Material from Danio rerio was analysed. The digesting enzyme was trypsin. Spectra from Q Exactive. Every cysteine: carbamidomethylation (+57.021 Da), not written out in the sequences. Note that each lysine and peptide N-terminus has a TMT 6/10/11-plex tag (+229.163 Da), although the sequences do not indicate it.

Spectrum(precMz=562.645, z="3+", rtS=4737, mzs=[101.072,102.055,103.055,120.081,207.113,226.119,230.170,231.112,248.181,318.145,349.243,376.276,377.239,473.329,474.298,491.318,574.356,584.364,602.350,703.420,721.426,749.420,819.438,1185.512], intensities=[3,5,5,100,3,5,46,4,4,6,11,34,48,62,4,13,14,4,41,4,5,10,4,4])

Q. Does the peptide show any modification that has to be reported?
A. No reportable modification.

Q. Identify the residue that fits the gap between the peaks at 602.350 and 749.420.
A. The gap equals 147.070 and corresponds to phenylalanine (F), which has a residue mass of 147.068.

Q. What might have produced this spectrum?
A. FPQFSFTEPK
Confidence in the match: secure
Competing matches: none close

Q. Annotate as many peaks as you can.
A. 101.072 [imm Q] | 102.055 [imm E] | 120.081 [imm F] | 226.119 [internal PQ] | 230.170 [intact tag] | 349.243 [a1] | 376.276 [y1] | 377.239 [b1] | 473.329 [y2] | 574.356 [a3] | 584.364 [y3-18] | 602.350 [b3] | 703.420 [y4] | 721.426 [a4] | 749.420 [b4]

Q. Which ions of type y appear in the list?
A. y1, y2 and y4.

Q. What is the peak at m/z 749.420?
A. At m/z 749.420 the ion is b4, which denotes the first 4 residues (FPQF), charge 1+.

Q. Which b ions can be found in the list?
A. b1, b3 and b4.

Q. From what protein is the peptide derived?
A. ATP synthase-coupling factor 6, mitochondrial (atp5pf, B8JM34), residues 93 to 102.